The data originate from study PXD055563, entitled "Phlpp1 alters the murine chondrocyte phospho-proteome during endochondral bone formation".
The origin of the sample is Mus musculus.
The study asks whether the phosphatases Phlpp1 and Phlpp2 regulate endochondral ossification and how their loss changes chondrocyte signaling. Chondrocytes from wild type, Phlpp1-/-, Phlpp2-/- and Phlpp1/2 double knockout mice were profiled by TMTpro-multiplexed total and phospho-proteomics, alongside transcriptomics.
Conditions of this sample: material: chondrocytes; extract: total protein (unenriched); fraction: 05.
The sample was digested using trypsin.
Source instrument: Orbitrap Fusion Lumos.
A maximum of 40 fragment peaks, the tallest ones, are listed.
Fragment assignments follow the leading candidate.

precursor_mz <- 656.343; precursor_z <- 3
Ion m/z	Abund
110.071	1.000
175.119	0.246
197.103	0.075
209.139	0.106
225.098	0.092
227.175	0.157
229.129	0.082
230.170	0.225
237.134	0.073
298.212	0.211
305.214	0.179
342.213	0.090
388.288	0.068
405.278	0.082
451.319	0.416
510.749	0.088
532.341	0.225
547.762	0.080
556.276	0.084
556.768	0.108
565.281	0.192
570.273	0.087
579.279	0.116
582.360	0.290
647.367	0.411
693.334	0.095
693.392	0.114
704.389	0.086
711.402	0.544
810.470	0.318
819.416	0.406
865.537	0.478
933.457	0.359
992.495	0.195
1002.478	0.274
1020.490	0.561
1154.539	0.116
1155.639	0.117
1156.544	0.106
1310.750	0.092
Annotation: y1 +K[+304.2071] = 451.319, y2 +M = 582.360, y3 +E = 711.402, y4 +V = 810.470, b2 +[+304.2071]-QV = 532.341, b3 +D = 647.367, b4 +G = 704.389, b5 +D = 819.416, b6 +N = 933.457, b7 +S = 1020.490, b8^2 +H = 579.279, b10^2 +VE = 693.334, y3-H2O = 693.392, b7-H2O = 1002.478, b8-H2O^2 = 570.273, a1 = 405.278, a7 = 992.495, SH-CO internal = 197.103, HV-CO internal = 209.139, SH internal = 225.098, HV internal = 237.134, imm(H) = 110.071, intact tag = 305.214
Matches:
  [+304.2071]-QVDGDNSHVEMK[+304.2071]	0.99
Modifications: a TMTpro tag on the N-terminus and a TMTpro tag on K12
Calculated mass: 1966.0075 Da
Matched intensity: 71%
Backbone bonds with an ion: 10 of 11
Protein match: Transferrin receptor protein 1 (Tfrc, Q62351)
Protein positions: 28-39
Species: Mus musculus
Precursor neutral mass: 1966.007 Da
Order not fixed by the main ion series: Q1-V2